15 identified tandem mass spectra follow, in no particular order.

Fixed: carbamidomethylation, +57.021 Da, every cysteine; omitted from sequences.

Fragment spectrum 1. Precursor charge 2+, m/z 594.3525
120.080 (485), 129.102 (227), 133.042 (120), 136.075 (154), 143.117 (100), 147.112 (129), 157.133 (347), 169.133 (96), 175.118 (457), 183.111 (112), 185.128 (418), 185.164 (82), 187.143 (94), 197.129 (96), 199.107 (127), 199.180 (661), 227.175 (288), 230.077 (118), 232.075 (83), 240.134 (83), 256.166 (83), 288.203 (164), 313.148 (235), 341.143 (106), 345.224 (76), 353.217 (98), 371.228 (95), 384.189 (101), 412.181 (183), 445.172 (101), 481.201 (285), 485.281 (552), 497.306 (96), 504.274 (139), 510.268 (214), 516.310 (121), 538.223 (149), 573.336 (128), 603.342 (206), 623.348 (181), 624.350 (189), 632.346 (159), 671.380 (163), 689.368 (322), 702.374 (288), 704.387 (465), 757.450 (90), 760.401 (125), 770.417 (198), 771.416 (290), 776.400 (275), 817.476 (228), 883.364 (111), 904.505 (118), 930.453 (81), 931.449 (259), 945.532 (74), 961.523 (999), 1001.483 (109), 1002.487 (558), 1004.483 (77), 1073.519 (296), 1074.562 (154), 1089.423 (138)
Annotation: y1 at 175.118 | a2 at 199.180 | b2 at 227.175 | y2 at 288.203 | b4-18 at 353.217 | b4 at 371.228 | y4 at 504.274 | y5 at 603.342 | y6 at 704.387 | y7 at 817.476 | y8 at 904.505 | y9 at 961.523
Call: LLGSITVSEIR - 99%
Elemental formula: C52H94N14O17; Theoretical neutral mass: 1186.6921 Da; Mass error: -1.4 ppm

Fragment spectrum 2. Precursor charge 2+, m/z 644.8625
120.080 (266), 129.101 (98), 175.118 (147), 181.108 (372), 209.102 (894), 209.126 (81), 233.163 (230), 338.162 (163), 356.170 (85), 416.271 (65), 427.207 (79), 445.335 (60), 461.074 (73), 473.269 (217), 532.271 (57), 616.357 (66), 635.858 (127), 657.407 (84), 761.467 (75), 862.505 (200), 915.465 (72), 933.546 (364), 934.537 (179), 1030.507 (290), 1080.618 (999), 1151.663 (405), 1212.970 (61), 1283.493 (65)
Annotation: imm(F) at 120.080 | y1 at 175.118 | a2 at 181.108 | b2 at 209.102 | b6(2+) at 338.162 | b3 at 356.170 | b4 at 427.207 | p-18(2+) at 635.858 | y6 at 761.467 | y7 at 862.505 | y8 at 933.546 | y9 at 1080.618 | y10 at 1151.663
Call: HAFATFVQIVR - 99%
Elemental formula: C61H93N17O14; Theoretical neutral mass: 1287.7088 Da; Mass error: +1.3 ppm

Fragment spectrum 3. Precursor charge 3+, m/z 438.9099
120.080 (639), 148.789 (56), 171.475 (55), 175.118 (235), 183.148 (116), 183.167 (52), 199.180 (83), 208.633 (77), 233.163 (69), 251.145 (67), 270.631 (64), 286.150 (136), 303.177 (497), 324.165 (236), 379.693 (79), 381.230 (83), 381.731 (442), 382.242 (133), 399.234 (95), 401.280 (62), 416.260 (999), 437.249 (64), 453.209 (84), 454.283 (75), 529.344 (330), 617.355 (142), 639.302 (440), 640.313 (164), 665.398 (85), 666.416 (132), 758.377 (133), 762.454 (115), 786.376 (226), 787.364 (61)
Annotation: imm(F) at 120.080 | y1 at 175.118 | y3(2+) at 208.633 | y2-17 at 286.150 | y2 at 303.177 | b3 at 324.165 | y3-17 at 399.234 | y3 at 416.260 | b4 at 437.249 | int(HLSD) at 453.209 | y4 at 529.344 | b6 at 639.302 | a7 at 758.377 | b7 at 786.376
Call: SVHLSDFLIQR - 99%
Elemental formula: C59H95N17O17; Theoretical neutral mass: 1313.7092 Da; Mass error: -1.0 ppm

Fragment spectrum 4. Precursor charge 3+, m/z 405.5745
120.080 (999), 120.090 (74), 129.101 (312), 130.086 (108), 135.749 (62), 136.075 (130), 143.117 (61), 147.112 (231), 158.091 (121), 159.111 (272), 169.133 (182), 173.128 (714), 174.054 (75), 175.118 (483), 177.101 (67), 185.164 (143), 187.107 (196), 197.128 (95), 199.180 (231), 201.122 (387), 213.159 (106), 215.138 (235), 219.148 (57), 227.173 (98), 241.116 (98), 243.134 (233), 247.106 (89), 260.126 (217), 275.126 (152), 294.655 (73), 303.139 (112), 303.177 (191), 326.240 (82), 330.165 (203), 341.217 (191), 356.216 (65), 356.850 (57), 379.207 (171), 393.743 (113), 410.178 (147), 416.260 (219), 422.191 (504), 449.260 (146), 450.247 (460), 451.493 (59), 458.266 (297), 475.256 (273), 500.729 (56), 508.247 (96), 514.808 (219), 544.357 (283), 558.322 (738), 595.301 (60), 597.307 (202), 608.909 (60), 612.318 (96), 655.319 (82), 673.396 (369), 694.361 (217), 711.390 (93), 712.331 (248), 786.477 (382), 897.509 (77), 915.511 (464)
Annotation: y1-17 at 158.091 | a2 at 159.111 | y1 at 175.118 | b2 at 187.107 | y3 at 303.177 | int(SIE) at 330.165 | int(IEL) at 356.216 | y7(2+) at 393.743 | y4 at 416.260 | y8-18(2+) at 449.260 | y8(2+) at 458.266 | y9(2+) at 514.808 | y5 at 544.357 | y10(2+) at 558.322 | y6 at 673.396 | y7 at 786.477 | y8-18 at 897.509 | y8 at 915.511
Call: VSIELEKLGAR - 99%
Elemental formula: C53H95N15O17; Theoretical neutral mass: 1213.7030 Da; Mass error: -1.1 ppm

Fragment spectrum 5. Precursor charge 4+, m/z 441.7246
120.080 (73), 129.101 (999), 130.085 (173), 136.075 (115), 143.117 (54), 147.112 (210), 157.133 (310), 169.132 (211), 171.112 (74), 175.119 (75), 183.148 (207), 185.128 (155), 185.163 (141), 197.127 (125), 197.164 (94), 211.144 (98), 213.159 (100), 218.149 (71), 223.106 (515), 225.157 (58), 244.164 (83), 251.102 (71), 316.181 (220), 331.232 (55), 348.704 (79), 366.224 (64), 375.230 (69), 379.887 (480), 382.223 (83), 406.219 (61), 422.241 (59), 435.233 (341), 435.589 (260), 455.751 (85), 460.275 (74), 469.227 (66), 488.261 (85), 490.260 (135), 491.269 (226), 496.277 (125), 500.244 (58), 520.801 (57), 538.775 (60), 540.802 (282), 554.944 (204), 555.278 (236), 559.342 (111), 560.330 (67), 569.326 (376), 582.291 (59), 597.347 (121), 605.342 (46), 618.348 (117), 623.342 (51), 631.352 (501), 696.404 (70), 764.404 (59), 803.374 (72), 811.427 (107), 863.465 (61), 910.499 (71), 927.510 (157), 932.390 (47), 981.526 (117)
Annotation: y1 at 175.119 | y6(2+) at 366.224 | y3 at 375.230 | y8(2+) at 488.261 | y4 at 490.260 | y9(2+) at 538.775 | y14(3+) at 554.944 | y14(3+) iso1 at 555.278 | y10(2+) at 582.291 | y5 at 618.348
Call: TDRIDSTDELKDSIR - 90%
Elemental formula: C71H122N22O30; Theoretical neutral mass: 1762.8697 Da; Mass error: -0.2 ppm

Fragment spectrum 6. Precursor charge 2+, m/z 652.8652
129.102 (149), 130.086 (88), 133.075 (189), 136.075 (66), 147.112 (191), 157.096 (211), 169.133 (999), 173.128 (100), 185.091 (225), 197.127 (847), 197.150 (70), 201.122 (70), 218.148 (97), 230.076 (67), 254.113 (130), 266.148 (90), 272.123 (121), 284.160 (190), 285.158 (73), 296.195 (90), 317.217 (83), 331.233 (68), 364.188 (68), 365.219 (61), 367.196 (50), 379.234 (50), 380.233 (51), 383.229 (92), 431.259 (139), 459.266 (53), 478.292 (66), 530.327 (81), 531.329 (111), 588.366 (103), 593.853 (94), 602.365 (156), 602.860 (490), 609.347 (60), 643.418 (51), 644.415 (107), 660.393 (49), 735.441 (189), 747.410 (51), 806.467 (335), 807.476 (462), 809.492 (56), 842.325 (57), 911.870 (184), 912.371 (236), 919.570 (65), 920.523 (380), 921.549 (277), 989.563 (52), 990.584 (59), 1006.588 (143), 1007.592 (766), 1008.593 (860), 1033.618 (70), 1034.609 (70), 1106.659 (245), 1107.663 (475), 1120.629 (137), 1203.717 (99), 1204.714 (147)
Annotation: y1-18 at 129.102 | y1-17 at 130.086 | y1 at 147.112 | a2 at 157.096 | b2 at 185.091 | y2-17 at 201.122 | y2 at 218.148 | b3-18 at 254.113 | b3 at 272.123 | y3 at 331.233 | b4-18 at 367.196 | y6 at 588.366 | y12(2+) at 609.347 | y7 at 735.441 | y8 at 806.467 | y9 at 920.523 | y10 at 1033.618 | y11 at 1120.629
Call: SPSLNAFSGILAK - 99%
Elemental formula: C59H97N15O18; Theoretical neutral mass: 1303.7136 Da; Mass error: +1.7 ppm

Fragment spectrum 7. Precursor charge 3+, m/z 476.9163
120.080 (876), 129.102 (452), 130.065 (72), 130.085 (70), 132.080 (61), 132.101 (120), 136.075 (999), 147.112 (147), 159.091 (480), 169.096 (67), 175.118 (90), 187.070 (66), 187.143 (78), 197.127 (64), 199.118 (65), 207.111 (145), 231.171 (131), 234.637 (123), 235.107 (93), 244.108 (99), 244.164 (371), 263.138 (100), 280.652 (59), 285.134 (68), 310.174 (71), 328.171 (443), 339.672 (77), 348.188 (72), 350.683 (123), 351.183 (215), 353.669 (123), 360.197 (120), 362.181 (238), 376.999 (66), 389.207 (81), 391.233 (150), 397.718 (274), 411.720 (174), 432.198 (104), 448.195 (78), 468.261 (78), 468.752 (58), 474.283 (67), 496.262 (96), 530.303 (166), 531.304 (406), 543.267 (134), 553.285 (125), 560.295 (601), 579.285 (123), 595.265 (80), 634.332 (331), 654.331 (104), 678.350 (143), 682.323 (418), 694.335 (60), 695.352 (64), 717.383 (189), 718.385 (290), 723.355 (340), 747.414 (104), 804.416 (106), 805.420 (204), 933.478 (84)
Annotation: imm(F) at 120.080 | y1-18 at 129.102 | y1-17 at 130.085 | y1 at 147.112 | imm(W) at 159.091 | y2 at 244.164 | b3 at 328.171 | y3 at 391.233 | b5 at 496.262 | b6 at 553.285 | y5 at 634.332 | a7 at 654.331 | b7 at 682.323 | y6 at 747.414 | y8 at 933.478
Call: GRNPAGEIGWFPK - 99%
Elemental formula: C66H97N19O17; Theoretical neutral mass: 1427.7310 Da; Mass error: -2.7 ppm

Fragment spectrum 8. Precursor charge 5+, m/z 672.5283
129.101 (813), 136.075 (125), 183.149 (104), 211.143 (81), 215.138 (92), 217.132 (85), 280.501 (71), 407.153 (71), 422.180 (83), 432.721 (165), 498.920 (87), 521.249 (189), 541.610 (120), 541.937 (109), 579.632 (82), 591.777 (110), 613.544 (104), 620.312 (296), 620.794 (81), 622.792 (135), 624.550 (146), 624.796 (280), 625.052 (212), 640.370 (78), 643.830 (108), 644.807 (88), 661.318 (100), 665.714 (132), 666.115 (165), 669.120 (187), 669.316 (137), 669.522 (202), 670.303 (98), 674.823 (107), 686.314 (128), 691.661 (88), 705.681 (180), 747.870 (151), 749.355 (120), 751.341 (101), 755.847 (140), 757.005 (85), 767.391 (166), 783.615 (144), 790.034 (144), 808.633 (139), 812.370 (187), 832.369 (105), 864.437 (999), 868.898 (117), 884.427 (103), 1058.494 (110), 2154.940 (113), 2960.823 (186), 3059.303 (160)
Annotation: imm(Y) at 136.075 | b2-17 at 211.143 | y3 at 422.180 | y7(2+) at 432.721 | b14(3+) at 498.920 | y4 at 521.249 | b15(3+) at 541.610 | y5 at 620.312 | y10(2+) at 622.792 | b12(2+) at 643.830 | p-17(5+) at 669.120 | p-17(5+) iso1 at 669.316 | p-17(5+) iso2 at 669.522 | y17(3+) at 691.661 | b19(3+) at 705.681 | b14(2+) at 747.870 | y6 at 767.391 | y13(2+) at 812.370 | y7 at 864.437 | y14(2+) at 868.898
Call: KVLTAAEKDNTDAHQLTYDEHNPFVVCSR - 90%
Elemental formula: C144H224N42O49S; Theoretical neutral mass: 3357.6048 Da; Mass error: +0.1 ppm

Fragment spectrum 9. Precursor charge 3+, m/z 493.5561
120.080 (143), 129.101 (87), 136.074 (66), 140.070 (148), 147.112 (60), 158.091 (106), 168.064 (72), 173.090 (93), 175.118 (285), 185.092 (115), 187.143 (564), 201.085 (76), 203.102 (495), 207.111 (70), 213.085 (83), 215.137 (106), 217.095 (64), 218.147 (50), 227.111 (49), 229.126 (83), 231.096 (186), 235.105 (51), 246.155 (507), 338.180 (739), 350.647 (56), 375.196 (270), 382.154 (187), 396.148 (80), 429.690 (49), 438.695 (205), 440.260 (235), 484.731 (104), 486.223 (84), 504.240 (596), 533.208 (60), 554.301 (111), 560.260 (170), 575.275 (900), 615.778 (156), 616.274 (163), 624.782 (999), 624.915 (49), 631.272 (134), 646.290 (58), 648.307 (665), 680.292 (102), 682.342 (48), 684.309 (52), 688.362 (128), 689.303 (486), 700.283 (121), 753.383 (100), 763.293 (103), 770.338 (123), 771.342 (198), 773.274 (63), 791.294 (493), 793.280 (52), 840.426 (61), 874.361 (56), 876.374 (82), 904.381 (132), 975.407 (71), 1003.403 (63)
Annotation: y1-17 at 158.091 | int(AE-28) at 173.090 | y1 at 175.118 | int(AE) at 201.085 | a2 at 203.102 | b2-18 at 213.085 | y2-17 at 229.126 | b2 at 231.096 | y2 at 246.155 | y3 at 375.196 | b6(2+) at 396.148 | y4-18 at 486.223 | y4 at 504.240 | y9(2+) at 560.260 | y5 at 575.275 | y10-18(2+) at 615.778 | y10-17(2+) at 616.274 | y10(2+) at 624.782 | b5 at 631.272 | y11-18(2+) at 680.292 | y6 at 688.362 | y11(2+) at 689.303 | b6 at 791.294 | b7 at 904.381 | b8 at 975.407
Call: TEERDCLAEEAR - 99%
Elemental formula: C57H95N19O25S; Theoretical neutral mass: 1477.6467 Da; Mass error: -0.2 ppm

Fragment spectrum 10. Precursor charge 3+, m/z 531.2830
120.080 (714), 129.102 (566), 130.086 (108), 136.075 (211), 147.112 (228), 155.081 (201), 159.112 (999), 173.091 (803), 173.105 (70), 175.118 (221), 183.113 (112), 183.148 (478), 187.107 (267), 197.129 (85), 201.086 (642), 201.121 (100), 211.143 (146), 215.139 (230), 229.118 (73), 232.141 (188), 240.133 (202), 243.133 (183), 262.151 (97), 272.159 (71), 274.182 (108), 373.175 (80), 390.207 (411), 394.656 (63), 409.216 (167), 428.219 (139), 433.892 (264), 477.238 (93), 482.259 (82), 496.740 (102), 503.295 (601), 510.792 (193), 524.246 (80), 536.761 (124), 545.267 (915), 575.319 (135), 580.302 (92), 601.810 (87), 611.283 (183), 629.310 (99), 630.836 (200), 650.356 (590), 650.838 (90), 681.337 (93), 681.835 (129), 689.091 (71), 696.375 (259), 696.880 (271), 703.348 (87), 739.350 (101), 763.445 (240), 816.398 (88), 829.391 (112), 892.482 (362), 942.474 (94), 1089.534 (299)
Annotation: imm(F) at 120.080 | a2 at 173.091 | y1 at 175.118 | b2 at 201.086 | int(EL-28) at 215.139 | int(EL) at 243.133 | y2 at 262.151 | y3-17 at 373.175 | y3 at 390.207 | y4 at 503.295 | y8(2+) at 510.792 | b9-17(2+) at 536.761 | b9(2+) at 545.267 | y9(2+) at 575.319 | b10(2+) at 601.810 | y10-18(2+) at 630.836 | y5 at 650.356 | y11(2+) at 696.375 | y11(2+) iso1 at 696.880 | y6 at 763.445 | b7 at 829.391 | y7 at 892.482 | b8 at 942.474 | b9 at 1089.534
Call: AELEEKELFLQSR - 99%
Elemental formula: C70H114N18O24; Theoretical neutral mass: 1590.8253 Da; Mass error: +1.2 ppm

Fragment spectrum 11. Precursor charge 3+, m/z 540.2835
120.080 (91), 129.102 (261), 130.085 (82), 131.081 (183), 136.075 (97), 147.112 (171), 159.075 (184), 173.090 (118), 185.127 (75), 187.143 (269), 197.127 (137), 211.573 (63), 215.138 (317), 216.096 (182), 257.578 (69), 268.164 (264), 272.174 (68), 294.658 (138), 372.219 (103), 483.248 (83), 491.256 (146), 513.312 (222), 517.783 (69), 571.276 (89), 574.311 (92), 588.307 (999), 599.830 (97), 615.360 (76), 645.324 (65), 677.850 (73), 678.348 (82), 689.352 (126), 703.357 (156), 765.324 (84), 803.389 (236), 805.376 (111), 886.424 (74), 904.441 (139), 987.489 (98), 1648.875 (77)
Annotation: int(TA) at 173.090 | int(AI) at 185.127 | a2 at 187.143 | b2-18 at 197.127 | b2 at 215.138 | int(SQ) at 216.096 | b3-18 at 268.164 | y5(2+) at 294.658 | y4 at 491.256 | y5-17 at 571.276 | y5 at 588.307 | y6 at 689.352 | y7 at 803.389 | y8-18 at 886.424 | y8 at 904.441 | y9-18 at 987.489
Call: ITAISQTTNTPTNTR - 90%
Elemental formula: C66H115N21O26; Theoretical neutral mass: 1617.8322 Da; Mass error: -2.2 ppm

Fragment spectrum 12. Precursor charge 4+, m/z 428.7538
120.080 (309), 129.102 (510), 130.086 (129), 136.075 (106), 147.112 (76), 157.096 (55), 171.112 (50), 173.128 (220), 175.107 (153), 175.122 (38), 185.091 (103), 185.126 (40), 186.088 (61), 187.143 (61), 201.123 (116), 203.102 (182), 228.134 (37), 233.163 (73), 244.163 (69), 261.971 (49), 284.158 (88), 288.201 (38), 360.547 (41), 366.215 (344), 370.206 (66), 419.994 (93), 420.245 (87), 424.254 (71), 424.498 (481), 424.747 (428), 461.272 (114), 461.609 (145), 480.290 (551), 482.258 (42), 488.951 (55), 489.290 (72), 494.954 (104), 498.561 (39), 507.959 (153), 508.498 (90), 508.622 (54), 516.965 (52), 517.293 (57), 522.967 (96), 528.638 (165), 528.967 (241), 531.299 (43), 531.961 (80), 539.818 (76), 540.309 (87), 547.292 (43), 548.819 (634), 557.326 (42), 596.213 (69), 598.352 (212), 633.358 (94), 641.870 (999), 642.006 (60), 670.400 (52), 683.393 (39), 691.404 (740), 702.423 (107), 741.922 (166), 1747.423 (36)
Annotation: imm(F) at 120.080 | b3-18(2+) at 157.096 | int(VA) at 171.112 | int(TV-28) at 173.128 | int(TT-28) at 175.107 | int(TT-18) at 185.091 | int(TV) at 201.123 | int(TT) at 203.102 | y2 at 288.201 | y9(3+) at 366.215 | p-18(4+) at 424.254 | p-17(4+) at 424.498 | p-17(4+) iso1 at 424.747 | y12(3+) at 461.272 | y12(3+) iso1 at 461.609 | y8(2+) at 480.290 | y13(3+) at 494.954 | b5 at 517.293 | y14(3+) at 528.638 | y9-18(2+) at 539.818 | y9-17(2+) at 540.309 | y9(2+) at 548.819 | y10(2+) at 598.352 | y11-17(2+) at 633.358 | y11(2+) at 641.870 | y12(2+) at 691.404 | y6 at 702.423 | y13(2+) at 741.922
Call: KTTVSVHTRPVAFIR - 99%
Elemental formula: C77H130N24O20; Theoretical neutral mass: 1710.9893 Da; Mass error: -1.9 ppm

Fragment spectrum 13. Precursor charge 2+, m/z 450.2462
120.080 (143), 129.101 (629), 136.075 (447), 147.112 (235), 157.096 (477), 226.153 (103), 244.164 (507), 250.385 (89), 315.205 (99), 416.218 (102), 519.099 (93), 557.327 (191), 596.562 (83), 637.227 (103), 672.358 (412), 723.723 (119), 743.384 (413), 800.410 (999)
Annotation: a2 at 129.101 | y1 at 147.112 | b2 at 157.096 | y2-18 at 226.153 | y2 at 244.164 | y3 at 315.205 | y5 at 557.327 | y6 at 672.358 | y7 at 743.384 | y8 at 800.410
Call: VGADIEAPK - 99%
Elemental formula: C39H66N10O14; Theoretical neutral mass: 898.4760 Da; Mass error: +2.1 ppm

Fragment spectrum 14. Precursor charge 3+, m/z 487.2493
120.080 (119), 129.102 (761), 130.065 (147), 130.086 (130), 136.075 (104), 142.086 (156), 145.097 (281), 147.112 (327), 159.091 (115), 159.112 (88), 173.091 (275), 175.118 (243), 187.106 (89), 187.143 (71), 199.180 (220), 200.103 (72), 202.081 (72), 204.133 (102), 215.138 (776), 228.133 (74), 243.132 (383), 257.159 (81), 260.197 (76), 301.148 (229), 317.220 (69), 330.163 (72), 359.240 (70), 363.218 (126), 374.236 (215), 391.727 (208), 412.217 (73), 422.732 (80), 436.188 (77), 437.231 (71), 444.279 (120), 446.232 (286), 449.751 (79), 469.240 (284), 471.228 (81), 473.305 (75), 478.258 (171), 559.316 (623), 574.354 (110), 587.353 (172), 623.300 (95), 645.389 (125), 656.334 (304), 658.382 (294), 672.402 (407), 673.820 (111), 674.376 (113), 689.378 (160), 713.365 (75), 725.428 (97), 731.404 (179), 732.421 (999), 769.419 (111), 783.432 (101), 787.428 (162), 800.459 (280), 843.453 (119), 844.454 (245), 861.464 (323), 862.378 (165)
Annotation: y1-18 at 129.102 | y1-17 at 130.086 | y1 at 147.112 | a2 at 199.180 | y2 at 260.197 | y3 at 374.236 | y4 at 473.305 | y5 at 587.353 | y12(2+) at 673.820 | y6 at 674.376
Call: IINSENDSNVNLK - 90%
Elemental formula: C60H102N18O24; Theoretical neutral mass: 1458.7314 Da; Mass error: -3.7 ppm

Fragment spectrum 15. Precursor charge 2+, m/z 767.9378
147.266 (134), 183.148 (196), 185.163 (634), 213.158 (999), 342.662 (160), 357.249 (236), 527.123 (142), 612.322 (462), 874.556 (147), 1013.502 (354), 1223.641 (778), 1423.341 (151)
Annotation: a2 at 185.163 | b2 at 213.158 | y3 at 357.249 | y10(2+) at 612.322 | y8 at 1013.502 | y10 at 1223.641
Call: LVVPLTCFFTPLK - 90%
Elemental formula: C75H119N15O17S; Theoretical neutral mass: 1533.8629 Da; Mass error: -1.2 ppm

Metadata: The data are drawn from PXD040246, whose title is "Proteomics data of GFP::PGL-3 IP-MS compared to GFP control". Species of origin: Caenorhabditis elegans. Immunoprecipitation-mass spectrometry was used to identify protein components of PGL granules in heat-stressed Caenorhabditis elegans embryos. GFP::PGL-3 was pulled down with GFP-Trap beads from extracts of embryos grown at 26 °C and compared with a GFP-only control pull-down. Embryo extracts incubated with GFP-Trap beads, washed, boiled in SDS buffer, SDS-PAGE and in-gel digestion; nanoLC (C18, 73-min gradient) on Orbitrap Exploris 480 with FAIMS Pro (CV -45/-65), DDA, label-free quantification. The sample: material: embryos; treatment: heat stress (26 °C); extract: GFP-Trap immunoprecipitation. Enzyme used for proteolysis: trypsin. Instrument and fragmentation method: Orbitrap Exploris 480, HCD.